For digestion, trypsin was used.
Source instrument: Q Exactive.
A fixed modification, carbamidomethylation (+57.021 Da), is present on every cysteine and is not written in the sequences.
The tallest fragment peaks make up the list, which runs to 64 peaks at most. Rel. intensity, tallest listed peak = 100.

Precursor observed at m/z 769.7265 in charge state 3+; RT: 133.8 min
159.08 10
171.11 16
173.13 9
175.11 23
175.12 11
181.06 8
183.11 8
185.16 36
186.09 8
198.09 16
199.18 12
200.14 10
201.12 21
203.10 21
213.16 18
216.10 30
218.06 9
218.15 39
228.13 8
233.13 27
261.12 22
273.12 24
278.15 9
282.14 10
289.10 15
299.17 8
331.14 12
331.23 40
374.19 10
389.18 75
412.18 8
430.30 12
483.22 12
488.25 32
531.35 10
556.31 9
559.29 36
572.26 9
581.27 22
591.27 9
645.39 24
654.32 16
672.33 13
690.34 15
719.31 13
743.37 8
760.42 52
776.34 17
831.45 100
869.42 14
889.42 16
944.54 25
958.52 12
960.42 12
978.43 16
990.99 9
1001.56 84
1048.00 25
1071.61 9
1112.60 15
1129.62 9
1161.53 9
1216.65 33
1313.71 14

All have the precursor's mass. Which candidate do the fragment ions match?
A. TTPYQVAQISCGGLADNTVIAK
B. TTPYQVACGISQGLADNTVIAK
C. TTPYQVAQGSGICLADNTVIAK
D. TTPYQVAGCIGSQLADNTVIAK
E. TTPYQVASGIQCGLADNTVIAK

The answer is B. Matched b and y fragment ions: 12 for A, 15 for B, 11 for C, 13 for D and 12 for E.

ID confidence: high
Fragment ions: y(2) at 218.15; y(3) at 331.23; y(4) at 430.30; y(5) at 531.35; y(6) at 645.39; y(7) at 760.42; y(8) at 831.45; y(9) at 944.54; y(10) at 1001.56; y(11) at 1129.62; y(12) at 1216.65; b(2) at 203.10; b(5) at 591.27; b(6) at 690.34; b(9) at 978.43; y(2)-H2O at 200.14; y(2)-NH3 at 201.12; y(11)-NH3 at 1112.60; y(11)-H2O²⁺ at 556.31; b(3)-H2O at 282.14; b(6)-H2O at 672.33; b(7)-H2O at 743.37; b(9)-H2O at 960.42; a(2) at 175.11; int VA at 171.11; int VI-CO at 185.16; int QG at 186.09; int SQ-H2O at 198.09; int VI at 213.16; int SQ at 216.10; int CG at 218.06; int QV at 228.13; int PY-CO at 233.13; int PY at 261.12; int SQG at 273.12; int ACG at 289.10; int QVA at 299.17; int VAC at 331.14; int PYQ at 389.18; int PYQV at 488.25; int PYQVAC at 719.31